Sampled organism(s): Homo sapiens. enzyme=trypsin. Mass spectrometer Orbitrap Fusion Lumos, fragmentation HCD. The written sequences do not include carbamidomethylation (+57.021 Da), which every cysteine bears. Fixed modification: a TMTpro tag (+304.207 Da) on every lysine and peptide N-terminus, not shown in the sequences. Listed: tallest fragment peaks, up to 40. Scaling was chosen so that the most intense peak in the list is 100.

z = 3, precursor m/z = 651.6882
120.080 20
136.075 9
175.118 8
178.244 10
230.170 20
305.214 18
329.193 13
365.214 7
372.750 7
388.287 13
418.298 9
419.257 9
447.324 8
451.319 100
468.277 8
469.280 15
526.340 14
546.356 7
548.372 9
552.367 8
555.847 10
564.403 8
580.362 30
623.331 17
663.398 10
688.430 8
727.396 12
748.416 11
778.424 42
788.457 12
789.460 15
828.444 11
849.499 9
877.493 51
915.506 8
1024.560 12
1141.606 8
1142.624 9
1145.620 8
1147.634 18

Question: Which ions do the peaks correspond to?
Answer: y1 +K (451.319), y2 +E (580.362), y3 +M[Oxidation] (727.396), y4 +T (828.444), b5 (778.424), b6 +V (877.493), b7 +F (1024.560), y3-CH4SO (663.398), a6 (849.499), imm F (120.080), tag ion (305.214)

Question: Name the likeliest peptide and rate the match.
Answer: VESTGVFTTM[Oxidation]EK
Probability correct: 99%

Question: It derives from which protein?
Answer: Glyceraldehyde-3-phosphate dehydrogenase (GAPDH, P04406), residues 96 to 107.

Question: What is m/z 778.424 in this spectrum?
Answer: You are looking at b5 at m/z 778.424, which corresponds to the first 5 residues (VESTG), charge 1+.

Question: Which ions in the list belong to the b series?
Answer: b5, b6 and b7.